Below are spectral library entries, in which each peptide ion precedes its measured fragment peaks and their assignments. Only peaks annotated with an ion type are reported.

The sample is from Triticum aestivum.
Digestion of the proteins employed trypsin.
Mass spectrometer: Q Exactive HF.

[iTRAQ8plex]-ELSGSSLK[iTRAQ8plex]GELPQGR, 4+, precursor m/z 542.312
102.055	8	imm(E)
112.087	4	imm(R-NH3)
145.060	5	SG internal
158.092	5	y1-NH3
173.128	7	LS-CO internal
175.118	14	y1
183.112	3	LS-H2O internal
186.087	4	QG internal
187.071	9	GE internal
198.123	3	PQ-CO internal
201.123	6	LS internal
226.118	16	PQ internal
229.129	15	y4 2+
232.140	7	y2
360.199	9	y3
406.254	7	a1
434.250	100	b1
439.240	3	y4-H2O
440.224	14	y4-NH3
457.250	96	y4
490.324	4	K[iTRAQ8plex]G internal
519.338	9	a2
547.334	41	b2
570.335	44	y5
594.850	32	y8 2+
616.354	8	b3-H2O
619.365	10	K[iTRAQ8plex]GE internal
634.367	14	b3
651.394	9	y9 2+
673.376	6	b4-H2O
691.387	21	b4
694.907	12	y10 2+
699.375	10	y6
705.920	6	b8 2+
738.422	6	y11 2+
750.425	3	a5
756.397	71	y7
760.408	12	b5-H2O
766.936	12	y12 2+
778.420	8	b5
798.949	5	b10 2+
801.446	5	y13-H2O 2+
810.452	9	y13 2+
847.440	24	b6-H2O
865.451	14	b6
Confidence in the match: 0.99

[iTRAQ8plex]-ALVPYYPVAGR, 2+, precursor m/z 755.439
112.087	8	imm(R-NH3)
136.075	28	imm(Y)
169.132	8	VP-CO internal
175.118	23	y1
197.127	10	VP internal
232.139	7	y2
233.128	10	PY-CO internal
261.122	24	PY internal
268.165	9	PVA internal
286.149	6	y3-NH3
348.248	8	a1
360.192	9	VPY internal
376.245	65	b1
461.335	9	a2
482.271	13	y5-NH3
489.330	59	b2
499.296	15	y5
560.402	10	a3
588.395	29	b3
662.361	7	y6
825.421	7	y7
848.505	7	b5
922.475	100	y8
1021.540	27	y9
1134.632	31	y10
Confidence in the match: 0.99

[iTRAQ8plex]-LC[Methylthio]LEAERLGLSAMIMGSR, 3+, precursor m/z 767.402
102.055	13	imm(E)
104.053	28	imm(M)
112.087	26	imm(R-NH3)
158.092	19	y1-NH3
160.087	15	y3 2+
175.118	73	y1
245.128	17	y2-NH3
302.146	25	y3-NH3
305.209	46	cleaved tag
319.173	17	y3
390.300	16	a1
418.293	100	b1
433.184	22	y4-NH3
450.212	34	y4
563.295	22	y5
567.289	14	b2
583.302	16	b7 2+
646.348	21	y12 2+
694.337	15	y6
746.392	35	y14 2+
746.893	47	y14 2+ 13C
765.372	22	y7
803.932	23	b12 2+
809.420	33	b4
852.406	33	y8
867.456	20	y16 2+
869.447	28	b13 2+
880.454	16	b5
941.950	84	y17 2+
1022.505	76	y10
1135.593	43	y11
1148.573	17	b7-NH3
Confidence in the match: 0.99